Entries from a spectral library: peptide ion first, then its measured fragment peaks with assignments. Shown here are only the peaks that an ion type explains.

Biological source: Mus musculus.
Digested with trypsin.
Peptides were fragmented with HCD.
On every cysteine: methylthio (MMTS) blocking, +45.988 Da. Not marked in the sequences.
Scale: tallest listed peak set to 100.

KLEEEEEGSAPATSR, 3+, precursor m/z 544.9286
141.10	6	int(AP-CO)
169.10	5	int(AP)
175.12	9	y(1)
241.08	2	int(EE-H2O)
257.14	2	y(5)-H2O²⁺
259.09	5	int(EE)
262.15	2	y(2)
266.15	59	y(5)²⁺
301.67	3	y(6)²⁺
363.20	9	y(3)
371.23	2	b(3)
434.24	18	y(4)
500.27	4	b(4)
507.22	2	b(9)-H2O²⁺
513.28	2	y(5)-H2O
531.29	100	y(5)
602.33	10	y(6)
629.31	5	b(5)
689.36	6	y(7)
740.35	1	b(6)-H2O
746.38	10	y(8)
758.36	15	b(6)
875.42	2	y(9)
887.41	7	b(7)
926.41	2	b(8)-H2O
944.42	9	b(8)
1013.44	17	b(9)-H2O
1031.45	8	b(9)
1084.48	5	b(10)-H2O
1102.49	4	b(10)
Match confidence: 0.99

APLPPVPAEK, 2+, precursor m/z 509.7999
72.08	22	immonium V
84.04	9	immonium E-H2O
84.08	8	immonium K-NH3
86.10	85	immonium L/I
102.06	7	immonium E
129.10	19	y(1)-H2O
130.09	8	y(1)-NH3
141.10	34	a(2)
147.11	12	y(1)
169.10	88	b(2)
183.15	14	int(PL-CO)
211.14	12	int(PL)
258.14	4	y(2)-H2O
264.17	7	b(3)-H2O
282.18	18	b(3)
294.18	5	int(PPV)
298.14	2	int(PAE)
320.69	4	y(6)²⁺
369.21	88	y(7)²⁺
379.23	2	b(4)
444.24	34	y(4)
591.32	4	int(PPVPAE)
640.37	24	y(6)
737.42	100	y(7)
850.51	11	y(8)
Match confidence: 0.99

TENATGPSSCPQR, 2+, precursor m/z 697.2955
158.09	6	y(1)-NH3
175.12	12	y(1)
186.09	9	int(NA)
203.10	17	a(2)
213.09	4	b(2)-H2O
231.10	26	b(2)
327.13	6	b(3)-H2O
345.14	20	b(3)
388.18	5	a(4)
398.17	5	b(4)-H2O
400.23	13	y(3)
410.68	7	y(7)²⁺
416.18	12	b(4)
499.21	4	b(5)-H2O
517.23	4	b(5)
549.23	8	y(4)
556.23	5	b(6)-H2O
574.25	3	b(6)
636.26	9	y(5)
688.29	5	precursor-H2O²⁺
723.29	5	y(6)
820.34	56	y(7)
877.37	100	y(8)
978.41	73	y(9)
1049.45	24	y(10)
1163.49	24	y(11)
Match confidence: 0.99

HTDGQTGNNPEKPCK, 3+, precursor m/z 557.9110
129.10	70	y(1)-H2O
147.11	32	y(1)
227.10	20	int(PE)
239.11	30	b(2)
270.11	11	b(5)²⁺
296.11	10	y(2)
311.63	21	b(6)-H2O²⁺
355.20	17	int(PEK)
374.18	39	y(6)²⁺
393.16	88	y(3)
539.22	52	b(5)
650.31	9	y(5)
697.29	35	b(7)
747.35	100	y(6)
811.34	44	b(8)
908.36	10	b(9)-NH3
925.38	21	b(9)
1151.47	11	b(11)
Match confidence: 0.99